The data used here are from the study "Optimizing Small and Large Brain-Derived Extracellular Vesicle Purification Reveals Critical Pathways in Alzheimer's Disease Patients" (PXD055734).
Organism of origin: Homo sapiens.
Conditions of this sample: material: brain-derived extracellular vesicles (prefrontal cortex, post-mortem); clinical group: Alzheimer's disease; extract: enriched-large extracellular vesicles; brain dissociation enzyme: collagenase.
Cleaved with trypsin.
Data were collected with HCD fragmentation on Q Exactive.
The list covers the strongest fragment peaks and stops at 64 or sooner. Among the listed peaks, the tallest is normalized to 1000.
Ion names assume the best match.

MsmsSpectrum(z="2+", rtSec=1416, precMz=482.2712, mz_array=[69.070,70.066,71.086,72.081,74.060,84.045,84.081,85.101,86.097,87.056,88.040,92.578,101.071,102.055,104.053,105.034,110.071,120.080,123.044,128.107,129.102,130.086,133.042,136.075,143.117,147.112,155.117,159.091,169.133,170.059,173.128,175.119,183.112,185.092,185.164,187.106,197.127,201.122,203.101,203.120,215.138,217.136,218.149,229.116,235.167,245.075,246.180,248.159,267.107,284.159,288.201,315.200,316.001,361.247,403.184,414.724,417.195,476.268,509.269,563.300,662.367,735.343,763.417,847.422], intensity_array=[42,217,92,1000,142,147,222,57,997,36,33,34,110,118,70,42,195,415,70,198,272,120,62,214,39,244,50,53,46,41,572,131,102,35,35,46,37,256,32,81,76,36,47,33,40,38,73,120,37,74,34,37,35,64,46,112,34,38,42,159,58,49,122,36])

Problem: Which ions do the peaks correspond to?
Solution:
147.112: y1
248.159: y2
361.247: y3
476.268: y4
563.300: y5
662.367: y6
763.417: y7
201.122: b2
129.102: y1-H2O
130.086: y1-NH3
183.112: b2-H2O
284.159: b3-H2O
173.128: a2
185.092: TT-H2O internal
187.106: VS internal
197.127: LT-H2O internal
203.101: TT internal
215.138: LT internal
229.116: DL internal
417.195: SDLT internal
72.081: imm V
74.060: imm T
84.081: imm K-NH3
86.097: imm L/I
88.040: imm D

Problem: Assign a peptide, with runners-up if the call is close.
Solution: {"VTTVSDLTK": "almost certain, 99%"}

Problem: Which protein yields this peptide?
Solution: Signal-regulatory protein gamma (SIRPG, Q9P1W8), residues 88 to 96 (other genes whose proteins hold it: 2).

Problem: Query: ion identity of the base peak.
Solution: m/z 72.081 corresponds to imm V, i.e. the immonium ion of valine.

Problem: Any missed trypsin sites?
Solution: It has none.

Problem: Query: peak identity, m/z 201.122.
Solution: m/z 201.122 corresponds to b2, i.e. the first 2 residues (VT), charge 1+.